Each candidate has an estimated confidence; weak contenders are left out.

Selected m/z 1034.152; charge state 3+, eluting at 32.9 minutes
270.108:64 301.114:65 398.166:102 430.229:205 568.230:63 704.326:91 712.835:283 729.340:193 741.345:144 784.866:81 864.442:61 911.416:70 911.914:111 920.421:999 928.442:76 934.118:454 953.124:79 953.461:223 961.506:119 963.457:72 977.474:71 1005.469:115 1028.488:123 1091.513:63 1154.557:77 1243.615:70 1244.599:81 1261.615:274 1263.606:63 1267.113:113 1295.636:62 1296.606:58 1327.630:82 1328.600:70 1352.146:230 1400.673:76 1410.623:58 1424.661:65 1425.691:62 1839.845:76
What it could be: {"GDAGPP(ox)GPQGLQGIP(ox)GTSGPP(ox)GENGKP(ox)GEP(ox)GP(ox)K": "40%"}
Measured neutral mass: 3099.434 Da
Annotated peaks:
301.11 b(4)
398.17 b(5)
430.23 y(4)
568.23 b(7)
704.33 y(14)-NH3++
712.84 y(14)++
729.34 y(7)
741.35 y(15)++
784.87 y(16)++
911.42 y(19)-H2O++
911.91 y(19)-NH3++
920.42 y(19)++
953.12 y(30)+++
953.46 y(30)+++ 13C
963.46 b(11)
1005.47 y(21)++
1091.51 b(12)
1154.56 y(24)++
1243.62 b(14)-H2O
1244.60 b(14)-NH3
1261.62 b(14)
1267.11 y(26)++
1352.15 y(28)++
1400.67 y(29)++
1424.66 y(14)
1839.85 y(19)

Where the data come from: Origin (species): Rattus norvegicus. Experimental condition: material: decellularized polycaprolactone fiber reinforced biotube. For digestion, trypsin was used. Setup: Orbitrap Fusion, HCD.